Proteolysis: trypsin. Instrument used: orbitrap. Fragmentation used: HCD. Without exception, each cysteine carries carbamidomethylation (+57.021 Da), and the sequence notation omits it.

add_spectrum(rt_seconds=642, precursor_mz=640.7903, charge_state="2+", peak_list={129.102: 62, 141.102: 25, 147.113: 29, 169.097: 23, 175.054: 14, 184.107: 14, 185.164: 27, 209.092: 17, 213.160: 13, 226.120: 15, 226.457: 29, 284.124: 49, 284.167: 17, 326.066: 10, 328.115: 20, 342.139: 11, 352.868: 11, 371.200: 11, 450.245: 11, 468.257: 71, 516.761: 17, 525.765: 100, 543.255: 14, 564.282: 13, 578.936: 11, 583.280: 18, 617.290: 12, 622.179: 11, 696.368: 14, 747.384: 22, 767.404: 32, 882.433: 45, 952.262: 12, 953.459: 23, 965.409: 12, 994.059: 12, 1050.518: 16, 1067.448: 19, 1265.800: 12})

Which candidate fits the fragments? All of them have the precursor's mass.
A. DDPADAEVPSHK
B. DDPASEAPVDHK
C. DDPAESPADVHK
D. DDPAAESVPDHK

The peptide is DDPADAEVPSHK (A). b and y ions that find a matching peak: 12 for A, 8 for B, 8 for C and 8 for D.

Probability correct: 0.99
Fragment ions: y10++ = 525.765 | y4 = 468.257 | y1-H2O = 129.102 | internal-DPA = 284.124 | y8 = 882.433 | y7 = 767.404 | y1 = 147.113 | internal-PA-CO = 141.102 | y9 = 953.459 | internal-PA = 169.097 | b3 = 328.115 | y11++ = 583.280 | y2 = 284.167 | y10-H2O++ = 516.761 | y10 = 1050.518 | y6 = 696.368 | y3 = 371.200 | y4-H2O = 450.245